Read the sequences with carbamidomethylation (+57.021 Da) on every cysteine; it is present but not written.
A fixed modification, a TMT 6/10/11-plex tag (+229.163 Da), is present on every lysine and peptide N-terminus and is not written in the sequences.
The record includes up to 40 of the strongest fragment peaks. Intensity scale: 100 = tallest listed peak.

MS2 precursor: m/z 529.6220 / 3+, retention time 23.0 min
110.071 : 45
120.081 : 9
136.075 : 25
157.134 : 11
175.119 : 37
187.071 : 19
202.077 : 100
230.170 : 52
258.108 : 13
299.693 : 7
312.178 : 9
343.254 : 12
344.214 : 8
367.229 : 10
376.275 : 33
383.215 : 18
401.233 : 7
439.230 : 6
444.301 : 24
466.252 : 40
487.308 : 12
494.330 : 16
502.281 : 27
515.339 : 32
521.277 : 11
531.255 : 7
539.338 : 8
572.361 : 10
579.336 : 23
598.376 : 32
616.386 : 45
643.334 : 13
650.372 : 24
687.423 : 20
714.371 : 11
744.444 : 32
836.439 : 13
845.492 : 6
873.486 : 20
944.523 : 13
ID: LTATAGEAIM[Oxidation]AHR (almost certain, 99%)
Mods: oxidation on M10; Theoretical neutral mass: 1585.8449 Da; Mass error: -0.5 ppm; Explained intensity: 64%; Bond coverage: 11 of 12; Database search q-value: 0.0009; Order not fixed by the main ion series: I9-M10
What each peak is:
ion	m/z
y1	175.119
y2	312.178
y3	383.215
y5	643.334
y6	714.371
b1	343.254
b2	444.301
b3	515.339
b4	616.386
b5	687.423
b6	744.444
b7	873.486
b8	944.523
y4-CH4SO	466.252
y5-CH4SO	579.336
y6-CH4SO	650.372
y8-CH4SO	836.439
b4-H2O	598.376
a7	845.492
GE internal	187.071
AGE internal	258.108
H immonium	110.071
cleaved tag	230.170

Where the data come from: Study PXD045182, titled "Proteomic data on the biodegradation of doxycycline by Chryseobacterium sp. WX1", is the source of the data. The sample was taken from Chryseobacterium sp. P567. Conditions of this sample: strain: WX1; material: cells; time: 24 h; medium: doxycycline degradation medium. Enzyme used for proteolysis: trypsin. Data were collected with HCD fragmentation on Orbitrap Exploris 480.